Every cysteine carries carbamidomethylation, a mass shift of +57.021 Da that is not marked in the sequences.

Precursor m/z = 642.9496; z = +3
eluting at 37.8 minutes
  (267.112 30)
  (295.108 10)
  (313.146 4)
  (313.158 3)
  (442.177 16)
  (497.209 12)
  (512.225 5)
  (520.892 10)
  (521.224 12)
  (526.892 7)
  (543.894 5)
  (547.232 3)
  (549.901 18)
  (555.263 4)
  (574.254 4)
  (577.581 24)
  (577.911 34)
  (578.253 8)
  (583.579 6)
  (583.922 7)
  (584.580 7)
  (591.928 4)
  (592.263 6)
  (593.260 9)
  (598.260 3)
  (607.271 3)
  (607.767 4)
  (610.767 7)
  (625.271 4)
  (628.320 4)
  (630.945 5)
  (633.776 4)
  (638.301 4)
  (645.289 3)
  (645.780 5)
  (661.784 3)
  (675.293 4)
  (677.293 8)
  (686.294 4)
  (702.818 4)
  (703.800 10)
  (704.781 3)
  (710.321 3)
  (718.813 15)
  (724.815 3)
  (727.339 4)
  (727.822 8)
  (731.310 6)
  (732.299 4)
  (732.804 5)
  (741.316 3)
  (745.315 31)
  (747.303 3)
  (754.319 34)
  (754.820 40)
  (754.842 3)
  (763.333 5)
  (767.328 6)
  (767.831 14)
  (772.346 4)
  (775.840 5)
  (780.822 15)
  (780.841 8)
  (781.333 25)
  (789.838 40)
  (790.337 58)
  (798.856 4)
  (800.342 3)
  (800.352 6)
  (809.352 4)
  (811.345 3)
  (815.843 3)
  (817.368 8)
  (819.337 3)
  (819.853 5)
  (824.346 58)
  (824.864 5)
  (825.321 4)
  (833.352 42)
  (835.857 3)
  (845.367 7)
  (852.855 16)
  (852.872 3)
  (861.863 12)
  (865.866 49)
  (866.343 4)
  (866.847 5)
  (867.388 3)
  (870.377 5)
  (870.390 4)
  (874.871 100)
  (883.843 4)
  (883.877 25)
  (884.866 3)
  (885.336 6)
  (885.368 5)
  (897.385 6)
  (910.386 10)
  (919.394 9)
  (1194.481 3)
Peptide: MYFLTAHHCGMGTASTAA (0.99)
Mods: only the fixed ones; Elemental formula: C82H123N23O25S3; Calculated mass: 1925.8223 Da; Matched intensity: 49%; Cleavages seen: 11 of 17; Protein match: Protease 1 (P15636); Neutral mass: 1925.827 Da; Specificity: one end was not made by the enzyme; Stretches of unproven order: M1-Y2, T5-A6, H7-M11
Fragment assignments:
- a2, 267.112
- b2, 295.108
- b3, 442.177
- b4, 555.263
- b5-H2O, 638.301
- b11 2+, 675.293
- b12 2+, 703.800
- b6, 727.339
- b13-H2O 2+, 745.315
- b13 2+, 754.319
- b13 2+ 13C, 754.820
- b14-H2O 2+, 780.822
- b14 2+, 789.838
- b14 2+ 13C, 790.337
- b15-H2O 2+, 824.346
- b15 2+, 833.352
- b16-H2O 2+, 874.871
- b16 2+, 883.877
- b17-H2O 2+, 910.386
- b17 2+, 919.394

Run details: The material is from Candidatus Lokiarchaeum ossiferum. Sample conditions: material: formaldehyde-crosslinked cell lysate; treatment: anti-Lokiactin antibody pull-down; extract: immunoprecipitation, on-bead digest. Proteins were subjected to digestion with trypsin. Instrument for these spectra: timsTOF HT.